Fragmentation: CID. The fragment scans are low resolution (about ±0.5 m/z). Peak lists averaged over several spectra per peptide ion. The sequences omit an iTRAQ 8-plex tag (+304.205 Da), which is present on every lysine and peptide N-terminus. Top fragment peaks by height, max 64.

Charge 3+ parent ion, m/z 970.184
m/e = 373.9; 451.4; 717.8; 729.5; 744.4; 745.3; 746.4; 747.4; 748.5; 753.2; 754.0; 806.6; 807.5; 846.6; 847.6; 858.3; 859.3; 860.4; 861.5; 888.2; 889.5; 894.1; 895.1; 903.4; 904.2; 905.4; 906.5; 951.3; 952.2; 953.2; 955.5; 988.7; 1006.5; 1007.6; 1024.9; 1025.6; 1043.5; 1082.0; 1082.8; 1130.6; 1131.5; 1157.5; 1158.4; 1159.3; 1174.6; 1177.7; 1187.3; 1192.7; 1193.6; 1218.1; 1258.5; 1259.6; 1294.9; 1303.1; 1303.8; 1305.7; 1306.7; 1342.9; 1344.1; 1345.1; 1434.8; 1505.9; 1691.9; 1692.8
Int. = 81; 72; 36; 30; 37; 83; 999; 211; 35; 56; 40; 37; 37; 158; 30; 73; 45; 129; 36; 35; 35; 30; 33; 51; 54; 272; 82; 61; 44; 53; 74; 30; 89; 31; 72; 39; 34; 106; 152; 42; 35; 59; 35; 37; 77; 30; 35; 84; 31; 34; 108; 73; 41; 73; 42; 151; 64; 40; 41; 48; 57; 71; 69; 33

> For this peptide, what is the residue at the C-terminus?
K = lysine.

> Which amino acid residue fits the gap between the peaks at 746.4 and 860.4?
Subtraction gives 114.0, which matches the residue mass of asparagine (N) (114.0).

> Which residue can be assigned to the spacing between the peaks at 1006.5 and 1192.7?
The spacing of 186.2 matches tryptophan (W), whose residue mass is 186.1.

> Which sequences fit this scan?
1. LADAMVTWIEAWDELNPPTK: 99%

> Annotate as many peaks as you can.
mz,ion
451.4,y(1)
746.4,y(4)
373.9,y(4) 2+
860.4,y(5)
806.6,b(5)
905.4,b(6)
1006.5,b(7)
1192.7,b(8)
1305.7,b(9)
1434.8,b(10)
717.8,b(10) 2+
1505.9,b(11)
1691.9,b(12)
846.6,b(12) 2+
1082.0,b(16) 2+
1130.6,b(17) 2+
955.5,y(6)-H2O
1174.6,b(8)-H2O
744.4,b(11)-H2O 2+
895.1,b(13)-H2O 2+
747.4,y(4) M+1
861.5,y(5) M+1
906.5,b(6) M+1
1007.6,b(7) M+1
1193.6,b(8) M+1
1306.7,b(9) M+1
1692.8,b(12) M+1

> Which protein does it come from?
UDP-arabinopyranose mutase 1 (RGP1, Q9SRT9), residues 337 to 356.

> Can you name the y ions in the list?
y1, y4 and y5.

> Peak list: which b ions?
b5, b6, b7, b8, b9, b10, b11, b12, b16 and b17.